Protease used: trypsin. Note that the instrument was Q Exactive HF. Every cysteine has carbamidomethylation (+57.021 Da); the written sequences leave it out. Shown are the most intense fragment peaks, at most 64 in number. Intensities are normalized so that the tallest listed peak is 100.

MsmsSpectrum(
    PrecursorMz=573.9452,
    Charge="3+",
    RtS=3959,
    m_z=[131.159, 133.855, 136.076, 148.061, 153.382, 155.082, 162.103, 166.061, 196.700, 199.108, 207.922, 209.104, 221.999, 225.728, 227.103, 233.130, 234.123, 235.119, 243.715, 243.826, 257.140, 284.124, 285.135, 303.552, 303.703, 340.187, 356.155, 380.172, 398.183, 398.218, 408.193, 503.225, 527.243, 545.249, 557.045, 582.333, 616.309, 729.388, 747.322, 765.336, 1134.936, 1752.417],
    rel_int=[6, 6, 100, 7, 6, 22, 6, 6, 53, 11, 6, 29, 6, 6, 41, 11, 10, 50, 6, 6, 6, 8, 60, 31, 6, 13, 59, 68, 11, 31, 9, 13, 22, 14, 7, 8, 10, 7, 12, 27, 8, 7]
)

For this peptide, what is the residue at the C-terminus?
Glutamate, E.

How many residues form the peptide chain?
It has 14 residues.

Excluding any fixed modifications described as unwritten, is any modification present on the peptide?
No, none to report.

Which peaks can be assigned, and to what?
Imm-Y 136.076; y1 148.061; int(GP) 155.082; int(PE-CO) 199.108; int(HA) 209.104; int(PE) 227.103; b2 235.119; int(FH-CO) 257.140; int(GPE) 284.124; int(FH) 285.135; int(PEL) 340.187; y3 356.155; b3-H2O 380.172; b3 398.183; int(LFH) 398.218; int(PYF) 408.193; y4 503.225; b4-H2O 527.243; b4 545.249; y5 616.309; y6 729.388; b6-H2O 747.322; b6 765.336

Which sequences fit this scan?
HPYFYGPELLFHAE (high)

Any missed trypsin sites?
No site was missed.

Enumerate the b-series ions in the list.
b2, b3, b4 and b6.